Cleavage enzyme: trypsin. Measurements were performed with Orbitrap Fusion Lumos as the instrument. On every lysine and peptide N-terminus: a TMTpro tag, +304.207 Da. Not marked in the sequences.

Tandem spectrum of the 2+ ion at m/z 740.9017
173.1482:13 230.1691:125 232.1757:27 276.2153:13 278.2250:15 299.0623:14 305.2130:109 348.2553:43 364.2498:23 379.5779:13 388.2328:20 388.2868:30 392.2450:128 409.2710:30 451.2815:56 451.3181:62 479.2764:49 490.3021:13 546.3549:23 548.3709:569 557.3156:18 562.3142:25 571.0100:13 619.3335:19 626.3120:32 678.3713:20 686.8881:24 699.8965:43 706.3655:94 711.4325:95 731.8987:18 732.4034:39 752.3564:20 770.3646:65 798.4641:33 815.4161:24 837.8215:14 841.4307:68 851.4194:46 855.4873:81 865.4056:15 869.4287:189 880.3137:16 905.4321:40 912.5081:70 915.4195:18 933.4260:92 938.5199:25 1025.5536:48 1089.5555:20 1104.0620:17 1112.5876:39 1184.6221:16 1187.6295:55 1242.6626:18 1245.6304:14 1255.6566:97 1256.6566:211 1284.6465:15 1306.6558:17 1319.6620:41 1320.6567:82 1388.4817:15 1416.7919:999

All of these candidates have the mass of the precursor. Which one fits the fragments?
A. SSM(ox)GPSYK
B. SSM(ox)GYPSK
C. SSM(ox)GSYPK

SSM(ox)GSYPK (C). Looking at matched b and y ions, we get 7 for A, 7 for B and 11 for C.

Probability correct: 0.99
Identified fragments: [(548.3709, "y2"), (869.4287, "b6-CH4SO"), (392.2450, "b1"), (305.2130, "tag ion"), (711.4325, "y3"), (706.3655, "b5-CH4SO"), (933.4260, "b6"), (855.4873, "y5"), (770.3646, "b5"), (451.3181, "y1"), (451.2815, "a2"), (479.2764, "b2"), (1025.5536, "y7-CH4SO"), (905.4321, "a6"), (798.4641, "y4"), (626.3120, "b3"), (938.5199, "y6-CH4SO"), (562.3142, "b3-CH4SO"), (364.2498, "a1"), (1089.5555, "y7"), (752.3564, "b5-H2O"), (619.3335, "b4-CH4SO"), (915.4195, "b6-H2O"), (731.8987, "precursor-H2O++")]